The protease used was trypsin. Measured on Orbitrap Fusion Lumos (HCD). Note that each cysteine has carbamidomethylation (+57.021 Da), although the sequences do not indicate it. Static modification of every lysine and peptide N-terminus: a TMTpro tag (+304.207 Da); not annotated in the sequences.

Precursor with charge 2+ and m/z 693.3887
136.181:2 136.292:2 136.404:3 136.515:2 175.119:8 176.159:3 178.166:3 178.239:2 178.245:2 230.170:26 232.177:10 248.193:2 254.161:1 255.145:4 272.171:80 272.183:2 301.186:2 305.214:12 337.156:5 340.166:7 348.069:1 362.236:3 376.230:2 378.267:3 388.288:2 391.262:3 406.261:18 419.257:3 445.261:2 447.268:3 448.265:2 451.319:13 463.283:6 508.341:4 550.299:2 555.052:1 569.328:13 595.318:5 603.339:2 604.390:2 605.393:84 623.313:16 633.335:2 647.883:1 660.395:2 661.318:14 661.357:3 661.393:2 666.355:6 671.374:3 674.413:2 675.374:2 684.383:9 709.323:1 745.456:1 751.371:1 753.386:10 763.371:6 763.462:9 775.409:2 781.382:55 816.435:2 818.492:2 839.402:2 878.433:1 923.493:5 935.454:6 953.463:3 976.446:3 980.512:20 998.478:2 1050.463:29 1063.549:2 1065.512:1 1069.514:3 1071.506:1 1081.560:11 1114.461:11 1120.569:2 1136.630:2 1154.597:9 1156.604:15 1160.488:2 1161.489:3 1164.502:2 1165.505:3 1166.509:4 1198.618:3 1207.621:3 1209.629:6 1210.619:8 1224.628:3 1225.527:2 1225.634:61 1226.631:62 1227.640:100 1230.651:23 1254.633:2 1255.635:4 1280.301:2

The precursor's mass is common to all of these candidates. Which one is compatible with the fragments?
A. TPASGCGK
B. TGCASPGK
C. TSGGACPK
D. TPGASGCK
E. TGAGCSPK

B
b and y ion matches: 7 for A, 12 for B, 4 for C, 4 for D and 7 for E.

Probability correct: 0.98
Fragment annotation: y_1 451.319; y_2 508.341; y_3 605.393; y_5 763.462; y_6 923.493; y_7 980.512; b_1 406.261; b_2 463.283; b_3 623.313; b_5 781.382; b_6 878.433; b_7 935.454; y_4-H2O 674.413; y_5-H2O 745.456; b_5-H2O 763.371; a_1 378.267; a_3 595.318; a_5 753.386; parent-H2O 2+ 684.383; whole tag 305.214